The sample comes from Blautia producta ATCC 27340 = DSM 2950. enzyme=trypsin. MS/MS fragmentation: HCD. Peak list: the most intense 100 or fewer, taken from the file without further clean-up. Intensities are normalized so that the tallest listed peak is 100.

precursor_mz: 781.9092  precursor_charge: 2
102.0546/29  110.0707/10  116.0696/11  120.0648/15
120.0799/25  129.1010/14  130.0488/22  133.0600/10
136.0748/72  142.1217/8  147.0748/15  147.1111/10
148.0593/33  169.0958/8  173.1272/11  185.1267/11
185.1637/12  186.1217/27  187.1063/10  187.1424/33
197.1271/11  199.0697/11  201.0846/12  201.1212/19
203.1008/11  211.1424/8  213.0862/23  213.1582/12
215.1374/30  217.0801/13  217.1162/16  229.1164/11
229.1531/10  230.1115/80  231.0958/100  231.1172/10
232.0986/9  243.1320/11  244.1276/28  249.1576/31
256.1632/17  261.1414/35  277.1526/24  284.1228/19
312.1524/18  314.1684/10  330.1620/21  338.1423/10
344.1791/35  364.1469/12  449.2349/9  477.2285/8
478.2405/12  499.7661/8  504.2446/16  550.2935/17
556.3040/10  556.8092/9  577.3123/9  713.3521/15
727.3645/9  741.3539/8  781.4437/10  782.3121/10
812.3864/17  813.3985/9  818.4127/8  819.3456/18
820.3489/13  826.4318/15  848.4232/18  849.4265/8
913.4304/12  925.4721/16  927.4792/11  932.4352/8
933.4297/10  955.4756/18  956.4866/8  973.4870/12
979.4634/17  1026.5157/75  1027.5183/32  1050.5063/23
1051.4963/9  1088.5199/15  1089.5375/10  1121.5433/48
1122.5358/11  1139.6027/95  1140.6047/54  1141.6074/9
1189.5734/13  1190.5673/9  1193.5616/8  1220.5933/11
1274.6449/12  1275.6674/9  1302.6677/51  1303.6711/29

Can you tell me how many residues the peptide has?
Residue count: 13.

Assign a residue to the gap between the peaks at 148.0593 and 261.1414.
Gap: 113.0821 | Match: leucine or isoleucine (L/I) | Residue mass: 113.0841

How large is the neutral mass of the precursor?
Taking the proton mass 1.00728 off the m/z and then multiplying by 2 gives 1561.804 Da.

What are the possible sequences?
ITDFLVEHALYIE
Conf.: very high

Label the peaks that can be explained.
148.0593  y1
261.1414  y2
973.4870  y8
215.1374  b2
330.1620  b3
477.2285  b4
818.4127  b7
955.4756  b8
478.2405  b8²⁺
1026.5157  b9
1139.6027  b10
1302.6677  b11
130.0488  y1-H2O
243.1320  y2-H2O
727.3645  y6-H2O
197.1271  b2-H2O
312.1524  b3-H2O
187.1424  a2
449.2349  a4
927.4792  a8
338.1423  internal EHA
364.1469  internal TDF
102.0546  imm. E
110.0707  imm. H
120.0799  imm. F
136.0748  imm. Y
956.4866  b8 M+1
1027.5183  b9 M+1
1140.6047  b10 M+1
1141.6074  b10 M+2
1303.6711  b11 M+1

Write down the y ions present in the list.
y1, y2 and y8.

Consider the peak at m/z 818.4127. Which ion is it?
The signal at m/z 818.4127 corresponds to b7, namely the first 7 residues (ITDFLVE), charge 1+.

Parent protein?
Type II toxin-antitoxin system HicB family antitoxin (GXM18_09080, A0ABX6JG73), residues 92 to 104 (other genes whose proteins hold it: 1).

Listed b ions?
b2, b3, b4, b7, b8, b9, b10 and b11.